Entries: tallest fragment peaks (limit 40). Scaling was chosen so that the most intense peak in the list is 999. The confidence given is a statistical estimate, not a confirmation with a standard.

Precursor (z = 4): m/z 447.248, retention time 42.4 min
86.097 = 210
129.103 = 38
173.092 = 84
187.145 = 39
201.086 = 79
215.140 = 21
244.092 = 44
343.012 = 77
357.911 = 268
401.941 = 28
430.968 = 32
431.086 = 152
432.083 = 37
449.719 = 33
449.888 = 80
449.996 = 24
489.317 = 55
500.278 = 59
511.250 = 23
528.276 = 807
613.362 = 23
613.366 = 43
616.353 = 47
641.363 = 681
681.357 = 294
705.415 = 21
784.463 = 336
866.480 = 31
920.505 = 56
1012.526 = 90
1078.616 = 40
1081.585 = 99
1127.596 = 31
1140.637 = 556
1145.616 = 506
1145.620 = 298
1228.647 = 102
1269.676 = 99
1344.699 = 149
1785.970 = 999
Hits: {"LREEIPQTNSETKIK": 0.90}
Formula: C76H132N22O27 | Monoisotopic mass: 1784.9632 Da | Intensity explained: 52% | Neutral mass: 1784.963 Da | Order not fixed by the main ion series: L1-E4, P6-Q7, T8-N9, S10-K15
Ions assigned:
| m/z | ion |
|---|---|
| 705.415 | y6+ |
| 920.505 | y8+ |
| 1145.616 | y10+ |
| 528.276 | b4+ |
| 641.363 | b5+ |
| 866.480 | b7+ |
| 129.103 | y1-H2O+ |
| 1127.596 | y10-H2O+ |
| 511.250 | b4-NH3+ |
| 613.366 | a5+ |
| 1785.970 | precursor+ |
| 86.097 | imm. L/I |

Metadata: Derived from Pseudomonas fluorescens. Sample details: material: cells; medium: BHI broth; time: 24 h growth; extract: whole-cell lysate, tryptic digest. The proteins underwent trypsin digestion. MS instrument: TripleTOF 6600.